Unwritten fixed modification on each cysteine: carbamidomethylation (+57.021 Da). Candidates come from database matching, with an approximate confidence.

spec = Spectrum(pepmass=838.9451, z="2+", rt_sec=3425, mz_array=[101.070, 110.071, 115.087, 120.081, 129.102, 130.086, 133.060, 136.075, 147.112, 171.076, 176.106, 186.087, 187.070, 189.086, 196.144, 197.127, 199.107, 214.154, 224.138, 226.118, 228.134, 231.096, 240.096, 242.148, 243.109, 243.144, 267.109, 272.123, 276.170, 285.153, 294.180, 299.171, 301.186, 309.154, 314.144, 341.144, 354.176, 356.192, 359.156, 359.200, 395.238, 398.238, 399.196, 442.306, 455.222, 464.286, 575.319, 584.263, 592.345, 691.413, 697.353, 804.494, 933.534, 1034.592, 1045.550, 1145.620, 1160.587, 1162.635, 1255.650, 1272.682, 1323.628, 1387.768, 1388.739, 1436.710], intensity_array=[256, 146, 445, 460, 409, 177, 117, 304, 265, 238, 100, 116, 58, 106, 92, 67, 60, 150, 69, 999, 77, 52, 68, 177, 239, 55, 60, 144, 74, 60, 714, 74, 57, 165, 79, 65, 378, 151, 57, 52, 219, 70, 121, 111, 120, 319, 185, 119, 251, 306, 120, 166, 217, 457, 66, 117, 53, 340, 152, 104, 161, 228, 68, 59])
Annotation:
226.118	int PQ
294.180	y2
120.081	F immonium
1034.592	y9
129.102	y1-18
354.176	int PQQ
1162.635	y10
464.286	y4
691.413	y6
147.112	y1
101.070	Q immonium
592.345	y5
171.076	b2-18
1387.768	y12
933.534	y8
575.319	y5-17
130.086	y1-17
804.494	y7
272.123	b3-18
455.222	int TPQQ
697.353	int PQQTEI
584.263	int PQQTE
1145.620	y10-17
186.087	int QG
189.086	b2
1272.682	y11-18
228.134	int VQ
299.171	int QGI
276.170	y2-18
398.238	int IVQG
341.144	int QTE-18
199.107	int TP
285.153	int VQG
359.156	int QTE
231.096	int TE
Possible peptides:
* TSTPQQTEIVQGIFK, 0.99
Elemental formula: C74H121N19O25
Mass error: -1.5 ppm
Matched intensity: 68%
Protein match: Methionine--tRNA ligase (metG, A0AA87NRE7)
Precursor neutral mass: 1675.876 Da

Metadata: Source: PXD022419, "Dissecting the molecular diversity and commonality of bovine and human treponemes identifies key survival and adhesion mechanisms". Conditions of this sample: material: cell pellet. The peptides result from digestion with trypsin. The measurements were made on Q Exactive.